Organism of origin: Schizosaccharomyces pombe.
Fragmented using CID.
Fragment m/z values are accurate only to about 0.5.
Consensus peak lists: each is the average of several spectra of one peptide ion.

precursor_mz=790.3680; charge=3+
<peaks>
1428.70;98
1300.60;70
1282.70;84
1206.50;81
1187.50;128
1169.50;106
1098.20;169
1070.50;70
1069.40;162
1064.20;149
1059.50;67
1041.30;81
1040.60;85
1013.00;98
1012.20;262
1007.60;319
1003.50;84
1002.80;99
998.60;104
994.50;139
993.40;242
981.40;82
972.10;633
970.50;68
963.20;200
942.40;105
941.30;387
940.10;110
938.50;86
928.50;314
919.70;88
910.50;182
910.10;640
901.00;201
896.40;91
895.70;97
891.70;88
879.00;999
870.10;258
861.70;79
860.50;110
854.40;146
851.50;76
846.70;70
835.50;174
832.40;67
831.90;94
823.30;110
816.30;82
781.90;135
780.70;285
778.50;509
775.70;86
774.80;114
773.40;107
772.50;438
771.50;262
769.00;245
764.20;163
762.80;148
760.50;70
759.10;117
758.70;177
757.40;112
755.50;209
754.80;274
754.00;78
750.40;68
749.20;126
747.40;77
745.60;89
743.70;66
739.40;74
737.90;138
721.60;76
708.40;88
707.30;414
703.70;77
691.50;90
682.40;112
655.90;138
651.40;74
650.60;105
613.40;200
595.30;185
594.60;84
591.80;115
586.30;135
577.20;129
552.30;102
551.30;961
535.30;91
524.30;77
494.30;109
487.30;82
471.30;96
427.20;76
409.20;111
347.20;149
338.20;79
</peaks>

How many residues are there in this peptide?
A total of 23 residues.

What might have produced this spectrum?
ELLASVSQC[Carbamidomethyl]AGALQSM[Oxidation]GVGM[Oxidation]GDR (almost certain, 99%)

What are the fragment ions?
347.20 (y3), 494.30 (y4), 551.30 (y5), 707.30 (y7), 854.40 (y8), 941.30 (y9), 1069.40 (y10), 591.80 (y11 2+), 655.90 (y13 2+), 691.50 (y14 2+), 771.50 (y15 2+), 835.50 (y16 2+), 879.00 (y17 2+), 928.50 (y18 2+), 972.10 (y19 2+), 1007.60 (y20 2+), 1064.20 (y21 2+), 427.20 (b4), 613.40 (b6), 1059.50 (b10), 1187.50 (b12), 594.60 (b12 2+), 1300.60 (b13), 1428.70 (b14), 758.70 (b15 2+), 831.90 (b16 2+), 860.50 (b17 2+), 910.10 (b18 2+), 938.50 (b19 2+), 1012.20 (b20 2+), 1040.60 (b21 2+), 1098.20 (b22 2+), 338.20 (b3-H2O), 409.20 (b4-H2O), 595.30 (b6-H2O), 970.50 (b9-H2O), 851.50 (b17-H2O 2+), 682.40 (b7-H2O or y14-H2O 2+), 552.30 (y5 isotope), 708.40 (y7 isotope), 942.40 (y9 isotope), 1070.50 (y10 isotope)

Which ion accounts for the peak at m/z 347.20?
The m/z 347.20 peak is y3, meaning the last 3 residues (GDR), charge 1+.

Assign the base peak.
The signal at m/z 879.00 is annotated y17 2+: the last 17 residues (SQCAGALQSMGVGMGDR), charge 2+.

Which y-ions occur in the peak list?
y3, y4, y5, y7, y8, y9, y10, y11, y13, y14, y15, y16, y17, y18, y19, y20 and y21.

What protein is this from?
Probable acetyl-coenzyme A synthetase (SPCC191.02c, P78773), residues 122 to 144.